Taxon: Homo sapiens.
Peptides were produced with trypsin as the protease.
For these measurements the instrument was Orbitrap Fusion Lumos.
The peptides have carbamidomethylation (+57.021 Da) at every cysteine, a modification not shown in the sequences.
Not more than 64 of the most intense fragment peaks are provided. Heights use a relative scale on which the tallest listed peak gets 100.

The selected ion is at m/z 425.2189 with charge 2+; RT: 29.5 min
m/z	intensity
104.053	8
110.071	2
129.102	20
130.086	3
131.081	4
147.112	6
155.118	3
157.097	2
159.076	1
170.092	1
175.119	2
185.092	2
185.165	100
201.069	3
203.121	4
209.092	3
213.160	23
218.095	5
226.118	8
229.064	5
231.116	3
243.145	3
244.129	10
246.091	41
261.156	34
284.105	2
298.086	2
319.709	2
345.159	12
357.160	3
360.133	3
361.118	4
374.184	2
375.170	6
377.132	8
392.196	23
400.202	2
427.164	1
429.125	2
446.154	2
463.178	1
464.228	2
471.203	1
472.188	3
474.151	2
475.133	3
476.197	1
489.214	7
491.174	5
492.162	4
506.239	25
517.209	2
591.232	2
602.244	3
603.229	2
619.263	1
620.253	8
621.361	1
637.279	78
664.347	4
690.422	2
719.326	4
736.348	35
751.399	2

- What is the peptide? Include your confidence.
  1) IVMNMNK (99%)

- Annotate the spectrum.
  147.112: y1 +K | 261.156: y2 +N | 392.196: y3 +M | 506.239: y4 +N | 637.279: y5 +M | 736.348: y6 +V | 213.160: b2 +IV | 129.102: y1-H2O | 130.086: y1-NH3 | 243.145: y2-H2O | 244.129: y2-NH3 | 374.184: y3-H2O | 375.170: y3-NH3 | 489.214: y4-NH3 | 620.253: y5-NH3 | 719.326: y6-NH3 | 185.165: a2 | 203.121: internal VM-CO | 218.095: internal MN-CO | 231.116: internal VM | 246.091: internal MN | 345.159: internal VMN | 360.133: internal NMN | 377.132: internal MNM | 476.197: internal VMNM | 491.174: internal MNMN | 104.053: imm M

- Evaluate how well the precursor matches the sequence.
  The error is -1.9 ppm, given a calculated m/z of 425.2197.

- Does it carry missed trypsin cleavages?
  None present.

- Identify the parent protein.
  Very-long-chain 3-oxoacyl-CoA reductase (HSD17B12, Q53GQ0), residues 293 to 299.